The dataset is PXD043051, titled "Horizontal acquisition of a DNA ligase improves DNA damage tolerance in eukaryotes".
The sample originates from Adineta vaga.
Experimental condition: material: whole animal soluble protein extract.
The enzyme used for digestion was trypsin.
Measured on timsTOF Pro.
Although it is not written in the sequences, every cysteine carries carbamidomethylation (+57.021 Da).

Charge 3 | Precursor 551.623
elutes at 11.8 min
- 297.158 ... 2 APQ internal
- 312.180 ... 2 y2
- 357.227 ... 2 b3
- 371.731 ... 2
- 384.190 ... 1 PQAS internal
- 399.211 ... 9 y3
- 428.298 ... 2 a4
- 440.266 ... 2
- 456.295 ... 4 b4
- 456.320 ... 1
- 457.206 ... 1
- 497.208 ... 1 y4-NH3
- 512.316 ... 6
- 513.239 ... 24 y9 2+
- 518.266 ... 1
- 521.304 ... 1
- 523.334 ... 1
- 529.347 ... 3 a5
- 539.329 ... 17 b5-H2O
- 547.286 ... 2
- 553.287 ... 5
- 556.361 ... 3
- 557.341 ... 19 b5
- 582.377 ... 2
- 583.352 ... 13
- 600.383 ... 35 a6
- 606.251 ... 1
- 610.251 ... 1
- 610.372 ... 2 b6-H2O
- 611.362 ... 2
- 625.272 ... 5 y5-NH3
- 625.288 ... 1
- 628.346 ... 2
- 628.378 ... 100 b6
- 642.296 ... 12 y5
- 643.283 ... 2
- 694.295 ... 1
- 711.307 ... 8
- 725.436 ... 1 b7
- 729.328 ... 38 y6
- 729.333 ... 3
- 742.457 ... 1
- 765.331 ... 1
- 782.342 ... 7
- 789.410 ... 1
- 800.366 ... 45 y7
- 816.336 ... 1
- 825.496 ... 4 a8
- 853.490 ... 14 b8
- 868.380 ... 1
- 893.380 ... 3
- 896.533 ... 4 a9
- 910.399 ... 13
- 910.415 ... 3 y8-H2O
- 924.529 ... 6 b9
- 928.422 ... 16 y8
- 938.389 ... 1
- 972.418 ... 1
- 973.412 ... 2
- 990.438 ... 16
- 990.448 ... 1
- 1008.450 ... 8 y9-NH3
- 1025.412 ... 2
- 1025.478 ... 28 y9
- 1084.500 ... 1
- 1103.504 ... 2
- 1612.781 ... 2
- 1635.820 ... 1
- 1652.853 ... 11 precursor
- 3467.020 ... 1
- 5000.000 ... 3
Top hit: RLSVTAPQASQDSHR (99%)
Modified residues: none
Molecular formula: C67H113N25O24
Backbone bonds with an ion: 10 of 14
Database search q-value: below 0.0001
Order taken from the database: R1-S3, Q11-D12, H14-R15